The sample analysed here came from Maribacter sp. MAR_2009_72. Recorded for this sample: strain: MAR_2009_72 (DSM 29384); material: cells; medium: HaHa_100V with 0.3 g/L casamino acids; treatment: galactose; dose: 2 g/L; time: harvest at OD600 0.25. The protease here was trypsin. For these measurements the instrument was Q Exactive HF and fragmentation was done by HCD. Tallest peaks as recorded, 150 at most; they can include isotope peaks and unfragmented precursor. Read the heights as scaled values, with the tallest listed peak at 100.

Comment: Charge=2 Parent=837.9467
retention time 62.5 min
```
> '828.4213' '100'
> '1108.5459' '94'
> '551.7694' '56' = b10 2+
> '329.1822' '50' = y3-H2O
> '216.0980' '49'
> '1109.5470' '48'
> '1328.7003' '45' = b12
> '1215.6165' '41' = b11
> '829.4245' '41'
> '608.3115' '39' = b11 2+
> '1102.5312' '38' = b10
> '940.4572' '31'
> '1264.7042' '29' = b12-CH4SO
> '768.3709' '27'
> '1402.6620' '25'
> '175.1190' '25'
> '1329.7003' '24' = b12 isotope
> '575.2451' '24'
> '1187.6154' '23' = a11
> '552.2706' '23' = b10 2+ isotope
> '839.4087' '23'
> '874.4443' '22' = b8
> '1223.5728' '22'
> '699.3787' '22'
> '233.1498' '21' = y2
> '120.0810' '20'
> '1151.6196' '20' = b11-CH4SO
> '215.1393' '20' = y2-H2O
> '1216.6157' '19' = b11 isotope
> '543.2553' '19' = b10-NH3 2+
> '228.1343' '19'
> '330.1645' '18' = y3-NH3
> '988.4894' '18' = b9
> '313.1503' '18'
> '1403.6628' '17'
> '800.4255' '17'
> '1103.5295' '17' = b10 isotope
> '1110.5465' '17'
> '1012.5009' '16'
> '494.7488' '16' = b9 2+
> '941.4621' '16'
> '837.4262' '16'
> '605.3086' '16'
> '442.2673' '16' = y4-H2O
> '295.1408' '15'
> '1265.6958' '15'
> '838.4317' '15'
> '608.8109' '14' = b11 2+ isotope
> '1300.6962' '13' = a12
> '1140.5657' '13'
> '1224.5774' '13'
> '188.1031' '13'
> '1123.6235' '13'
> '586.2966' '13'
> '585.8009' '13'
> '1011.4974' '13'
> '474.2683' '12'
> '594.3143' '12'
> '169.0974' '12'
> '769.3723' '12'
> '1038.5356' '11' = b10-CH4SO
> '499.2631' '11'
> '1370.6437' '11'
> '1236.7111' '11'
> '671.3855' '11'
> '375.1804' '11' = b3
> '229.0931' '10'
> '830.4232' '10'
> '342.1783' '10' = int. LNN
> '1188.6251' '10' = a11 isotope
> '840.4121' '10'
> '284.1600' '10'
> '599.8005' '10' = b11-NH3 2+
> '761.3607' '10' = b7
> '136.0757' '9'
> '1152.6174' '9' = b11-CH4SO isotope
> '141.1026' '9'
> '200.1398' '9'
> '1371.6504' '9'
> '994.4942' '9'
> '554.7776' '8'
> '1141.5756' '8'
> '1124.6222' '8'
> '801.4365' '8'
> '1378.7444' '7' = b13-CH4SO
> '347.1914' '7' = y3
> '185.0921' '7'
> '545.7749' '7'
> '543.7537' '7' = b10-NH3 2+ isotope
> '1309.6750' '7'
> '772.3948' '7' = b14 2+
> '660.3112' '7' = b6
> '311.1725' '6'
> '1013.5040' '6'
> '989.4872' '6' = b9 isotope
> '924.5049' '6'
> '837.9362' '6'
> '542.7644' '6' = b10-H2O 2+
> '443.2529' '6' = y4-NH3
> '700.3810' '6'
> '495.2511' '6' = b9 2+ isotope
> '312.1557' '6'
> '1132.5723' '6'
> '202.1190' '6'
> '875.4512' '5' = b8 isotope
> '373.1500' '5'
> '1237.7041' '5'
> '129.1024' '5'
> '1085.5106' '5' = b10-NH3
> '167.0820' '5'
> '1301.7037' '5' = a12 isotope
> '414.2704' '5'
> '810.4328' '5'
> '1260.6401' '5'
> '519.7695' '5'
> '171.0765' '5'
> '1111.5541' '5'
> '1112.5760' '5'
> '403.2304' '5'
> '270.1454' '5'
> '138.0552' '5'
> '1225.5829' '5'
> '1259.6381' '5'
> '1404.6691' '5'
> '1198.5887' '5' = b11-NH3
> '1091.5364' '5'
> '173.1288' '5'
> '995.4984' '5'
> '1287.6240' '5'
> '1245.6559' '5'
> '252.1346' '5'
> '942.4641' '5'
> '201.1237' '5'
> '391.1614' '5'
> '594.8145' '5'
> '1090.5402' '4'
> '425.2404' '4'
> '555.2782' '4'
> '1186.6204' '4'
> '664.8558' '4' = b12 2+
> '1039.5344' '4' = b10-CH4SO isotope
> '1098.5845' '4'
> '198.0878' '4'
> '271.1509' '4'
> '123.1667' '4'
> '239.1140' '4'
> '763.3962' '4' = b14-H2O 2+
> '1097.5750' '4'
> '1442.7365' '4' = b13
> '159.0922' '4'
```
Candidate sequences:
  AM[Oxidation]RPSTTLNNILNTL [near certain]
Modified residues: oxidation on M2; Mass error: +1.1 ppm; Intensity explained: 37%; Cleavages seen: 10 of 14; Stretches of unproven order: A1-R3, P4-T6